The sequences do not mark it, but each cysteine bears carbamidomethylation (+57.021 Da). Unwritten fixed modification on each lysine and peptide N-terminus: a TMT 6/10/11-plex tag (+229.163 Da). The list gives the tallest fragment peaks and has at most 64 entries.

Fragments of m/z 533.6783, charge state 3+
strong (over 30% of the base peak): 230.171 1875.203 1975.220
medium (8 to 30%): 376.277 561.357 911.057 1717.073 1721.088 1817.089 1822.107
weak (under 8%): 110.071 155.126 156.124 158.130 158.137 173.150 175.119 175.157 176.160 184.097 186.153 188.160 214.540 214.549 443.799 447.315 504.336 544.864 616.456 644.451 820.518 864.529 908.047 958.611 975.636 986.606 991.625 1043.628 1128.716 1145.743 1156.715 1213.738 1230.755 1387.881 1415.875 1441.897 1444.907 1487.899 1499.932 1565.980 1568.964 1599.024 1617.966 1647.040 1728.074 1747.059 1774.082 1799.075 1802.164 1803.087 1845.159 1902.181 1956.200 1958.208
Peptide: IKHGLSEK (confidence 90%)
Modified residues: only the fixed ones; Chemical formula: C64[13C]12H130N15[15N]3O18; Calculated mass: 1598.0124 Da; Backbone bonds with an ion: 2 of 7; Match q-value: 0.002; Source protein: OCIA domain-containing protein 2 (OCIAD2, Q56VL3); Location: 139-146; Organism: Homo sapiens
Peak identities:
  110.071 immonium H
  230.171 intact tag
  376.277 y(1)
  504.336 b(5) 2+
  1599.024 prec

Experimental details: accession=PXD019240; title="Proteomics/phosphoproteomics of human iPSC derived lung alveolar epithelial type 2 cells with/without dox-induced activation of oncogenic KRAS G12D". The sample is from Homo sapiens. Conditions of this sample: strain: iPSC line with NKX2-1 GFP and SFTPC tdTomato reporters; material: iPSC-derived alveolar epithelial type 2 cells; genotype: doxycycline-inducible KRAS G12D in AAVS1; extract: whole proteome; tmt mix: doxycycline vs vehicle. Proteolysis: trypsin. Run on Q Exactive HF-X. The software merged each recognised isotope cluster into one peak at charge 1.